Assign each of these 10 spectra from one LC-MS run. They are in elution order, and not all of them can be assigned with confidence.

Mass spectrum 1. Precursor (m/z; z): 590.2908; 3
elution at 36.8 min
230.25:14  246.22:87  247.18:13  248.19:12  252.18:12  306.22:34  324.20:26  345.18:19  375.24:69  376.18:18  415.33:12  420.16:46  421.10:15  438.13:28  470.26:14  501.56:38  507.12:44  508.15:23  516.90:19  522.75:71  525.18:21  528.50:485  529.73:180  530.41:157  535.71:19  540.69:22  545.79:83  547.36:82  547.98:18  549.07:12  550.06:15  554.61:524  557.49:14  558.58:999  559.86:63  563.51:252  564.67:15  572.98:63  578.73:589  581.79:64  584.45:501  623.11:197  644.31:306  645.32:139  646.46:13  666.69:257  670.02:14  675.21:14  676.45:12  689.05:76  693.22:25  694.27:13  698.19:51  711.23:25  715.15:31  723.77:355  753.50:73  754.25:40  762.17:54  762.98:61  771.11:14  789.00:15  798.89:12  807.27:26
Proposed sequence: EGHNSWGK[+229.1629]PGDEAR
Estimated confidence: 99%
Matched intensity: 54%; Protein's organism: Paratrimastix pyriformis; Residues the ladder does not order: E1-G2, G10-D11, A13-R14
Peak annotations: 246.22 [y2+]; 306.22 [b3-H2O+]; 324.20 [b3+]; 375.24 [y3+]; 376.18 [y3+ M+1]; 420.16 [b4-H2O+]; 421.10 [b4-H2O+ M+1]; 438.13 [b4+]; 501.56 [y7++]; 525.18 [b5+]; 528.50 [y12+++]; 547.36 [y5+]; 554.61 [b8-H2O++]; 563.51 [b8++]; 584.45 [precursor-H2O+++]; 623.11 [y9++]; 644.31 [y6+]; 645.32 [y6+ M+1]; 666.69 [y10++]; 693.22 [b6-H2O+]; 694.27 [b6-H2O+ M+1]; 711.23 [b6+]; 723.77 [y11++]

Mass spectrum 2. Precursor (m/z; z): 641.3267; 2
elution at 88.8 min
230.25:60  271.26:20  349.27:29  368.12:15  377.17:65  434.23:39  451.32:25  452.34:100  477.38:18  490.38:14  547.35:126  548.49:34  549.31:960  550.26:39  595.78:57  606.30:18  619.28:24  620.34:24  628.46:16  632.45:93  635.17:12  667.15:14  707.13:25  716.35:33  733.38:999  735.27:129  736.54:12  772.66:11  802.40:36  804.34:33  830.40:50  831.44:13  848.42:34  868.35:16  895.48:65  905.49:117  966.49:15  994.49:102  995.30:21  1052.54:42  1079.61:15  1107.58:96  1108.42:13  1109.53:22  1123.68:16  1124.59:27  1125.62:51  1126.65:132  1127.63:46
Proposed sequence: [+229.1629]-FGN[+0.9840]GEC[+57.0215]VLR
Estimated confidence: 99%
Matched intensity: 78%; Protein's organism: Paratrimastix pyriformis; Residues the ladder does not order: none
Peak annotations: 271.26 [y2-NH3+]; 349.27 [a1+]; 377.17 [b1+]; 434.23 [b2+]; 547.35 [y4+]; 548.49 [y4+ M+1]; 549.31 [b3+]; 550.26 [b3+ M+1]; 606.30 [b4+]; 632.45 [precursor-H2O++]; 716.35 [y6-NH3+]; 733.38 [y6+]; 735.27 [b5+]; 830.40 [y7-H2O+]; 848.42 [y7+]; 895.48 [b6+]; 905.49 [y8+]; 994.49 [b7+]; 995.30 [b7+ M+1]; 1107.58 [b8+]; 1108.42 [b8+ M+1]

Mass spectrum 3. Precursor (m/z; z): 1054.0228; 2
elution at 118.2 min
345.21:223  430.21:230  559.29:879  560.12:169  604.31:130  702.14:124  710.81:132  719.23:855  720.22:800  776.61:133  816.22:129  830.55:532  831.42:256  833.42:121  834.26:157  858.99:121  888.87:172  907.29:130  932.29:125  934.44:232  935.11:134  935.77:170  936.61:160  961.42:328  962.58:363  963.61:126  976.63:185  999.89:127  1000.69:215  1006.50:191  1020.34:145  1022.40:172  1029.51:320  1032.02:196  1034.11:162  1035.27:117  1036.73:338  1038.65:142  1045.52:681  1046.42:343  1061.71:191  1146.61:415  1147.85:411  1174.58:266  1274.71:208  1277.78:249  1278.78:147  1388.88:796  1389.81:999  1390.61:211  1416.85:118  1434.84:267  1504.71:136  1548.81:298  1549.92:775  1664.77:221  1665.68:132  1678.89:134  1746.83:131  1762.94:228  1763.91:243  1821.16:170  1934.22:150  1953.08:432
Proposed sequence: [+229.1629]-DVC[+57.0215]DNTIVMGVN[+0.9840]EAALR
Estimated confidence: 95%
Matched intensity: 40%; Protein's organism: Paratrimastix pyriformis; Residues the ladder does not order: V2-C3, I7-V8, G10-N12, A14-R17
Peak annotations: 345.21 [b1+]; 430.21 [y4+]; 559.29 [y5+]; 560.12 [y5+ M+1]; 604.31 [b3+]; 719.23 [b4+]; 816.22 [b5-NH3+]; 830.55 [y8+]; 831.42 [y8+ M+1]; 833.42 [b5+]; 934.44 [b6+]; 961.42 [y9+]; 1029.51 [b7-H2O+]; 1146.61 [b8+]; 1274.71 [y12+]; 1277.78 [b9+]; 1278.78 [b9+ M+1]; 1388.88 [y13+]; 1416.85 [b11-NH3+]; 1548.81 [b12+]; 1762.94 [y16+]; 1763.91 [y16+ M+1]

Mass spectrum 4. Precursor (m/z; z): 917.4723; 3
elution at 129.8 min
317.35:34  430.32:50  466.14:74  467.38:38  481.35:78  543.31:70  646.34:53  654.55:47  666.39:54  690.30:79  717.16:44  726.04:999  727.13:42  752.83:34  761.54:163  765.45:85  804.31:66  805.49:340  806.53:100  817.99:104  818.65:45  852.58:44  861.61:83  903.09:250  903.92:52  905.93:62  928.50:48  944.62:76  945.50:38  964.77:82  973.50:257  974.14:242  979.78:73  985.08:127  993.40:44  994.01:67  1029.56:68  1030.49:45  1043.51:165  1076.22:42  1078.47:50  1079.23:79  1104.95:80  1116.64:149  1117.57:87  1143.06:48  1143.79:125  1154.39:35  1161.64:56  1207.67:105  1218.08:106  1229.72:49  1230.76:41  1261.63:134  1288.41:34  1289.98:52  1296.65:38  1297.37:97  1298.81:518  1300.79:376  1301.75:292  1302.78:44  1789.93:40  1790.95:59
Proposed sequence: [+229.1629]-SLLFDRPNYDALSTYVAEQYR
Estimated confidence: 99%
Matched intensity: 66%; Protein's organism: Paratrimastix pyriformis; Residues the ladder does not order: P7-D10, Q19-R21
Peak annotations: 317.35 [b1+]; 430.32 [b2+]; 466.14 [y3+]; 481.35 [b6++]; 543.31 [b3+]; 666.39 [y5+]; 690.30 [b4+]; 726.04 [b10++]; 761.54 [b11++]; 765.45 [y6+]; 805.49 [b5+]; 806.53 [b5+ M+1]; 817.99 [b12++]; 852.58 [b13-H2O++]; 861.61 [b13++]; 903.09 [b14-H2O++]; 928.50 [y7+]; 944.62 [b6-NH3+]; 945.50 [b6-NH3+ M+1]; 964.77 [y16-H2O++]; 973.50 [y16++]; 1029.56 [y8+]; 1030.49 [y8+ M+1]; 1043.51 [b16++]; 1078.47 [b17++]; 1104.95 [y18++]; 1116.64 [y9+]; 1117.57 [y9+ M+1]; 1143.06 [b18++]; 1218.08 [y20++]; 1229.72 [y10+]; 1230.76 [y10+ M+1]; 1300.79 [y11+]; 1301.75 [y11+ M+1]; 1789.93 [y15+]

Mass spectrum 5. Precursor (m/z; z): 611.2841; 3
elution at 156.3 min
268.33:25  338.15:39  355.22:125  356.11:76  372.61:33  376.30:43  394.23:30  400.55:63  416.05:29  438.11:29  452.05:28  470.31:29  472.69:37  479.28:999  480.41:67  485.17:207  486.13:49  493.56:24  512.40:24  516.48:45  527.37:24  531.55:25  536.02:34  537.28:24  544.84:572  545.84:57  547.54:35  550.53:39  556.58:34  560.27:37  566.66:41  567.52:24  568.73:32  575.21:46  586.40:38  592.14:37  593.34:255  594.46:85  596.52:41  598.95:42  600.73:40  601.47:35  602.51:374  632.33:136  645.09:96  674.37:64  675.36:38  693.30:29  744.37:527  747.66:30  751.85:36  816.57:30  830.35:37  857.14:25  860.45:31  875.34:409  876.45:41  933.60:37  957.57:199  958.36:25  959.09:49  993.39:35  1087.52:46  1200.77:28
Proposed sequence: AEEWEVMPDLFFYR
Estimated confidence: 99%
Matched intensity: 58%; Protein's organism: Paratrimastix pyriformis; Residues the ladder does not order: A1-E2, W4-E5, Y13-R14
Peak annotations: 338.15 [y2+]; 479.28 [y7++]; 485.17 [y3+]; 486.13 [y3+ M+1]; 544.84 [y8++]; 632.33 [y4+]; 645.09 [b5+]; 744.37 [b6+]; 751.85 [y11++]; 816.57 [y12++]; 860.45 [y6+]; 875.34 [b7+]; 876.45 [b7+ M+1]; 957.57 [y7+]; 1087.52 [b9+]

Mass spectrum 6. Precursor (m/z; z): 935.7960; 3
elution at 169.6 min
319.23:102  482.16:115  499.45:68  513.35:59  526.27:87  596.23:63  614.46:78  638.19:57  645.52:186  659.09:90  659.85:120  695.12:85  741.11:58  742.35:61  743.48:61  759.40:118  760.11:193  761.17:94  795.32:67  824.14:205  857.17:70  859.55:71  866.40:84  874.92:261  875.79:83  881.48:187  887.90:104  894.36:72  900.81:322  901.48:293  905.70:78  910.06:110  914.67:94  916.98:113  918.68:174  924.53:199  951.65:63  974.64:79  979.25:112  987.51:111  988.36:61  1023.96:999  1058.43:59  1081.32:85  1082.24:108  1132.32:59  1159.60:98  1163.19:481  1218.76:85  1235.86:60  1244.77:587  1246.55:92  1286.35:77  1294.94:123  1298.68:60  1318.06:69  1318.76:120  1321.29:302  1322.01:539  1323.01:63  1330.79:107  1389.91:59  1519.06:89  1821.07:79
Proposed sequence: [+229.1629]-LVETQLSSMVAEETAQVDYYTAQ
Estimated confidence: 90%
Matched intensity: 40%; Protein's organism: Paratrimastix pyriformis; Residues the ladder does not order: L1-M9, V10-A11, A22-Q23
Peak annotations: 319.23 [y3+]; 482.16 [y4+]; 645.52 [y5+]; 695.12 [b11++]; 742.35 [y6-H2O+]; 759.40 [b12++]; 824.14 [b13++]; 859.55 [y7+]; 874.92 [b14++]; 894.36 [y16-H2O++]; 900.81 [b15-H2O++]; 910.06 [b15++]; 987.51 [y8+]; 988.36 [y8+ M+1]; 1023.96 [b17++]; 1058.43 [y9+]; 1081.32 [b18++]; 1159.60 [y10+]; 1218.76 [b9+]; 1294.94 [b21++]; 1321.29 [b22-H2O++]

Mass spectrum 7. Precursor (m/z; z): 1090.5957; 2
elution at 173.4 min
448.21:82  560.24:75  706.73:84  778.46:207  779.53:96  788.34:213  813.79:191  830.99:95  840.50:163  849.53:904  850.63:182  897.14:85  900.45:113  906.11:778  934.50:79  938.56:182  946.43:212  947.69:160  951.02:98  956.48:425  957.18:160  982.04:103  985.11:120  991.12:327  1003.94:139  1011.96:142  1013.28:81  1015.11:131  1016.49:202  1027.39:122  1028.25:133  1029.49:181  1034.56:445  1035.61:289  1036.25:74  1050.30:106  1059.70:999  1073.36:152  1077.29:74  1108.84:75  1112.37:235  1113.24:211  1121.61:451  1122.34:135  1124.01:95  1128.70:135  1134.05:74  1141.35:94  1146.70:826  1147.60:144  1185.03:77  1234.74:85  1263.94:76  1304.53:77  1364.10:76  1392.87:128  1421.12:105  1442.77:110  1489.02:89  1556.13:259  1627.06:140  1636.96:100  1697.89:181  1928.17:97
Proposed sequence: [+229.1629]-TNVLMGTLSPAQLAAITSY
Estimated confidence: 99%
Matched intensity: 48%; Protein's organism: Paratrimastix pyriformis; Residues the ladder does not order: T1-V3, L4-M5, G6-T7, P10-Q12, I16-Y19
Peak annotations: 788.34 [b5+]; 849.53 [y8-NH3+]; 850.63 [y8-NH3+ M+1]; 946.43 [b7+]; 1016.49 [y10-H2O+]; 1034.56 [y10+]; 1035.61 [y10+ M+1]; 1059.70 [b8+]; 1121.61 [y11+]; 1128.70 [b9-H2O+]; 1146.70 [b9+]; 1147.60 [b9+ M+1]; 1234.74 [y12+]; 1392.87 [y14+]; 1442.77 [b12+]; 1556.13 [b13+]; 1627.06 [b14+]; 1636.96 [y16+]; 1697.89 [b15+]

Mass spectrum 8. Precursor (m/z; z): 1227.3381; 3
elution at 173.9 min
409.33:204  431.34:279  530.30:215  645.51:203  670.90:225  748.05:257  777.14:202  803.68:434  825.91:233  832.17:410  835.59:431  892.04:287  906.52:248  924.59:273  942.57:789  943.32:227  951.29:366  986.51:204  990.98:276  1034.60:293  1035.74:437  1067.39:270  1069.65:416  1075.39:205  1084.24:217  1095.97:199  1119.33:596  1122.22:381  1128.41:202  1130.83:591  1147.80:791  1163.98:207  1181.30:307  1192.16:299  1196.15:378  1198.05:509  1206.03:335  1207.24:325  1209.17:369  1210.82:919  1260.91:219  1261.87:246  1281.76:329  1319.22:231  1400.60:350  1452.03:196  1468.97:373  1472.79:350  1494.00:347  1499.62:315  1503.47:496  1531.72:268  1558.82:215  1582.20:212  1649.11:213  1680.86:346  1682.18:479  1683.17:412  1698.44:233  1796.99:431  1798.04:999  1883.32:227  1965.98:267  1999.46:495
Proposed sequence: [+229.1629]-TGQPVLIEDVGETIDPQLN[+0.9840]GLLLQQTFVQAGR
Estimated confidence: 55%
Alternative assignments: [+229.1629]-TGQPVLIEDVGETIDPQLNGLLLQQTFVQAGR selected as M+1 30%
A deamidated peptide is hard to tell from a heavier isotope of the unmodified one.
Protein's organism: Paratrimastix pyriformis
Peak annotations (first sequence): 431.34 [y4+]; 530.30 [y5+]; 825.91 [b6+]; 906.52 [y8+]; 942.57 [y17++]; 1034.60 [y9+]; 1147.80 [y10+]; 1210.82 [b21++]; 1260.91 [y11+]; 1281.76 [b10+]; 1452.03 [b25++]; 1680.86 [b29-H2O++]; 1682.18 [b14+]; 1683.17 [b14+ M+1]; 1796.99 [b15+]; 1999.46 [y18+]

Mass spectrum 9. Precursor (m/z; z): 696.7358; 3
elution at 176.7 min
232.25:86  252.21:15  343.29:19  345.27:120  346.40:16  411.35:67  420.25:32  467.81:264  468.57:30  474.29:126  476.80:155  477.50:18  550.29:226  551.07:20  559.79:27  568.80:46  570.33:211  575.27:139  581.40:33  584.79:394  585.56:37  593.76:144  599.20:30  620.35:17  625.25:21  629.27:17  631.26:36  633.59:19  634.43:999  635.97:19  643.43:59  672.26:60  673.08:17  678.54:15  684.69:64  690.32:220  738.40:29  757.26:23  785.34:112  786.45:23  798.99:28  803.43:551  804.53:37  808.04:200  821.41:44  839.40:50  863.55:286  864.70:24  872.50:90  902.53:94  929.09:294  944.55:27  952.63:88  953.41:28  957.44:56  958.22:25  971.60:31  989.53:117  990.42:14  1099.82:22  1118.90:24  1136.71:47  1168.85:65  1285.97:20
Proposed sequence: [+229.1629]-IGGIPATLFSVIDTEIGR
Estimated confidence: 99%
Matched intensity: 79%; Protein's organism: Paratrimastix pyriformis; Residues the ladder does not order: G2-I4, P5-A6, G17-R18
Peak annotations: 232.25 [y2+]; 343.29 [b1+]; 345.27 [y3+]; 474.29 [y4+]; 476.80 [b8++]; 550.29 [b9++]; 559.79 [y10-H2O++]; 568.80 [y10++]; 570.33 [b4+]; 575.27 [y5+]; 584.79 [b10-H2O++]; 593.76 [b10++]; 625.25 [y11++]; 634.43 [b11-H2O++]; 643.43 [b11++]; 672.26 [y6-H2O+]; 673.08 [y6-H2O+ M+1]; 690.32 [y6+]; 738.40 [b6+]; 785.34 [y7-H2O+]; 798.99 [b14-H2O++]; 803.43 [y7+]; 804.53 [y7+ M+1]; 839.40 [b7+]; 863.55 [b15-H2O++]; 872.50 [b15++]; 902.53 [y8+]; 929.09 [b16++]; 952.63 [b8+]; 971.60 [y9-H2O+]; 989.53 [y9+]; 990.42 [y9+ M+1]; 1099.82 [b9+]; 1136.71 [y10+]

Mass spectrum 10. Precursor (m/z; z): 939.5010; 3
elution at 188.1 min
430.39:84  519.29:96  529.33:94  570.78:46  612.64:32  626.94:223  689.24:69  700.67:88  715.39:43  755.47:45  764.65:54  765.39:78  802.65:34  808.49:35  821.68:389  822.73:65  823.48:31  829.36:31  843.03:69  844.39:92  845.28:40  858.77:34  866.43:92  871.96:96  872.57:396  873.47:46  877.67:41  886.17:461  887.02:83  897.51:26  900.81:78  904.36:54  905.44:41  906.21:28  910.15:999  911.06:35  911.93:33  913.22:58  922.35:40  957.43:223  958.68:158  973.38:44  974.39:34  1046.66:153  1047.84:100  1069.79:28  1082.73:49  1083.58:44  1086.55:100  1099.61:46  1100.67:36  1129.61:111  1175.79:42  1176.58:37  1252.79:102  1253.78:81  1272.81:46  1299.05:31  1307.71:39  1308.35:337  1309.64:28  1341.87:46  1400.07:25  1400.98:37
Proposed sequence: [+229.1629]-TVVWNGPVGIFEIEPFNQGTQAIA
Estimated confidence: 90%
Matched intensity: 31%; Protein's organism: Paratrimastix pyriformis; Residues the ladder does not order: T1-V2, N5-V8, G9-I10, F11-I13, P15-F16, N17-A22, I23-A24
Peak annotations: 430.39 [b2+]; 529.33 [b3+]; 626.94 [b10++]; 700.67 [b11++ or y13-H2O++]; 715.39 [b4+]; 802.65 [y8+]; 821.68 [b13++]; 886.17 [b14++]; 1046.66 [y10+]; 1047.84 [y10+ M+1]; 1082.73 [b8+]; 1175.79 [y11+]; 1252.79 [b10+]; 1253.78 [b10+ M+1]; 1307.71 [b22++]

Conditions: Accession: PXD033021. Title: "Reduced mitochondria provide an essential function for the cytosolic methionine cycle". The sample material stems from Paratrimastix pyriformis. Digestion of the proteins employed trypsin. MS/MS on Orbitrap Fusion, fragmentation by CID. Fragment masses are of low resolution, good to about 0.5 m/z.